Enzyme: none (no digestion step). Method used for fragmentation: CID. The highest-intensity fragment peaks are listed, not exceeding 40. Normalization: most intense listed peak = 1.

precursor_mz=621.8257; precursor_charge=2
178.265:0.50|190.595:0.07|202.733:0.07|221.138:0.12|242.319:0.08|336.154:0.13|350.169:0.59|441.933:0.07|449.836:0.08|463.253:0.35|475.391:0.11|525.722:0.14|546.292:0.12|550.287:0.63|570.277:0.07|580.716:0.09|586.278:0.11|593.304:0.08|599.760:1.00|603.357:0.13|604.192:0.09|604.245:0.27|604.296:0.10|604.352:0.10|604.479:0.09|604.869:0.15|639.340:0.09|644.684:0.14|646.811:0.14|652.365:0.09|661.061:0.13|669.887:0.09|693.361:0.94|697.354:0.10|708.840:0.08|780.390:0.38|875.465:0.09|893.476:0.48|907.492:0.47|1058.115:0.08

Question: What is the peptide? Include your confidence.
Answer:
#1 TYAPLFSLPSF [99%]

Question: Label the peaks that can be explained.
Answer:
b6: 693.361
y5: 550.287
y3: 350.169
b8: 893.476
y8: 907.492
b7: 780.390
y4: 463.253
b3: 336.154
b5: 546.292
y6: 697.354
b8-H2O: 875.465

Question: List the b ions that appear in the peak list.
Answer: b3, b5, b6, b7 and b8.

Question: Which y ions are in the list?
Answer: y3, y4, y5, y6 and y8.

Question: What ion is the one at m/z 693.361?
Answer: m/z 693.361 is due to b6, that is, the first 6 residues (TYAPLF), charge 1+.